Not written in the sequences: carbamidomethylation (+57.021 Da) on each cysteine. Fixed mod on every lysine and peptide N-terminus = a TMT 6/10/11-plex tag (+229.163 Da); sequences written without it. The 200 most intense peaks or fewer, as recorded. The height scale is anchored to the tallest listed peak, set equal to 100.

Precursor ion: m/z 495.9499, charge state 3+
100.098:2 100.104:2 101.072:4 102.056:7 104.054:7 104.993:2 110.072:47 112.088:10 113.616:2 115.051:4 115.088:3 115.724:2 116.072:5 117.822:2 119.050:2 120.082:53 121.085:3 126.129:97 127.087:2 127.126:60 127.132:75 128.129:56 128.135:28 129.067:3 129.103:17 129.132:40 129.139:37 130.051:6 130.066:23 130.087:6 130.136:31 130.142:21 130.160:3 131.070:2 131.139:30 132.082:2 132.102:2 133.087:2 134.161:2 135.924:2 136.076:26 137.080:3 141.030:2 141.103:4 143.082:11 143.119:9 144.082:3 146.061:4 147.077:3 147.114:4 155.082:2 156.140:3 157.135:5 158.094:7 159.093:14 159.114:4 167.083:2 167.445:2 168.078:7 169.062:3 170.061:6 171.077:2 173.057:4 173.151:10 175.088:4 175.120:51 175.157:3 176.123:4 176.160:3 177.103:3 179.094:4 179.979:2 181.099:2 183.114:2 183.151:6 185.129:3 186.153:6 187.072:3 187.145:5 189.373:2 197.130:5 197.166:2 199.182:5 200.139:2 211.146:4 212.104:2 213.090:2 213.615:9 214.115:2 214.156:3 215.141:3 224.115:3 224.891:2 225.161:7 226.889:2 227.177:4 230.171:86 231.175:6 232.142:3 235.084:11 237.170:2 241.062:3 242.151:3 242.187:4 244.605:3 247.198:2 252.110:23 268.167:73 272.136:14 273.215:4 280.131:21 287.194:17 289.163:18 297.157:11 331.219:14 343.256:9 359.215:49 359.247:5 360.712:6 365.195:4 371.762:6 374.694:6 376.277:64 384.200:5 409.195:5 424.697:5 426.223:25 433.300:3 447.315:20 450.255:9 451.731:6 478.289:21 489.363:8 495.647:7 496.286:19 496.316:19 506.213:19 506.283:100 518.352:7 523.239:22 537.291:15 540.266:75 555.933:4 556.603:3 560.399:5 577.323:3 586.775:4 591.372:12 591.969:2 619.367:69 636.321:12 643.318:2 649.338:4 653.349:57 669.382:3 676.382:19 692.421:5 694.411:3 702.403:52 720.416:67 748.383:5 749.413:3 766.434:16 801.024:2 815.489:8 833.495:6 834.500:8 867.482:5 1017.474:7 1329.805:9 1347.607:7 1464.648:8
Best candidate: EFLTLLNHNR, probability 99%
Mods: only the fixed ones | Elemental formula: C64[13C]4H109N18[15N]O18 | Theoretical neutral mass: 1484.8303 Da | Mass error: -1.6 ppm | Share of listed intensity explained: 65% | Cleavages seen: 9 of 9 | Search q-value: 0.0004 | Protein's organism: Cupriavidus necator | Residues the ladder does not order: none
Interpreted peaks:
mz,ion
506.283,b(2)
126.129,reporter
230.171,tag ion
127.132,reporter
540.266,y(4)
619.367,b(3)
720.416,b(4)
127.126,reporter
653.349,y(5)
128.129,reporter
120.082,immonium F
702.403,b(4)-18
175.120,y(1)
359.215,b(1)
110.072,immonium H
129.132,reporter
129.139,reporter
130.136,reporter
131.139,reporter
128.135,reporter
426.223,y(3)
252.110,int NH
523.239,y(4)-17
478.289,a(2)
130.142,reporter
289.163,y(2)
766.434,y(6)
331.219,a(1)
272.136,y(2)-17
636.321,y(5)-17
591.372,a(3)
112.088,immonium R-17
213.615,y(3)^2
815.489,b(5)-18
158.094,y(1)-17
102.056,immonium E
833.495,b(5)
231.175,tag ion iso1
187.145,int LT-28
867.482,y(7)
409.195,y(3)-17
692.421,a(4)
197.130,int LT-18
199.182,int LL-28
365.195,int LNH
176.123,y(1) iso1
227.177,int LL
215.141,int LT
121.085,immonium F iso1
224.115,int NH-28
749.413,y(6)-17
214.115,y(3)^2 iso1

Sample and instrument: In terms of species, the sample is from Cupriavidus necator H16. Cells lysed in urea or heated over a 30–100 °C gradient then lysed; tryptic digestion, TMT-10plex labelling for thermal profiling; nano-LC C18, 300 min gradient; Q Exactive positive mode, top-12 DDA HCD; MaxQuant search. Sample conditions: strain: H16; material: cells. The sample was digested using trypsin. Instrument of acquisition: Q Exactive. The software merged each recognised isotope cluster into one peak at charge 1.